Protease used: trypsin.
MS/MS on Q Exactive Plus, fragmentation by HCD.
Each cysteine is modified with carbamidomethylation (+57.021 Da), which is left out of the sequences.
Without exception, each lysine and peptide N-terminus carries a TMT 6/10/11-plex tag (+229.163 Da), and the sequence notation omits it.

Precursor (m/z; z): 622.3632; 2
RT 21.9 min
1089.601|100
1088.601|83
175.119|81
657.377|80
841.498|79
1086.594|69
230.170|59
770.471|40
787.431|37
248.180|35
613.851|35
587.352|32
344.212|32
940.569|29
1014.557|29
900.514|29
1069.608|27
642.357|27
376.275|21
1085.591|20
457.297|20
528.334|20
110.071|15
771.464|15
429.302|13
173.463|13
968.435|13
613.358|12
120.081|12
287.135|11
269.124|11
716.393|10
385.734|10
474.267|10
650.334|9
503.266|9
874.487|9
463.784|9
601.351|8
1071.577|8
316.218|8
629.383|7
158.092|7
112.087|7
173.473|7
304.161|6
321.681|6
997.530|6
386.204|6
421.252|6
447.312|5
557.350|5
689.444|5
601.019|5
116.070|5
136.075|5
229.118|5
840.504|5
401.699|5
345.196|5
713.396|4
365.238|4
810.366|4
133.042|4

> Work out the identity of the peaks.
y1 = 175.119, b4 = 657.377, b6 = 841.498, whole tag = 230.170, y7 = 787.431, precursor-NH3 2+ = 613.851, y5 = 587.352, b1 = 344.212, b7 = 940.569, y8 = 900.514, b8 = 1069.608, b2 = 457.297, b3 = 528.334, a2 = 429.302, precursor-H2O 2+ = 613.358, y2-NH3 = 287.135, y6 = 716.393, y4 = 474.267, a1 = 316.218, a4 = 629.383, y1-NH3 = 158.092, imm R-NH3 = 112.087, y2 = 304.161, y3-NH3 = 386.204, VE internal = 229.118

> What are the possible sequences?
NLAELAVER [high]

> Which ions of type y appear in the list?
y1, y2, y4, y5, y6, y7 and y8.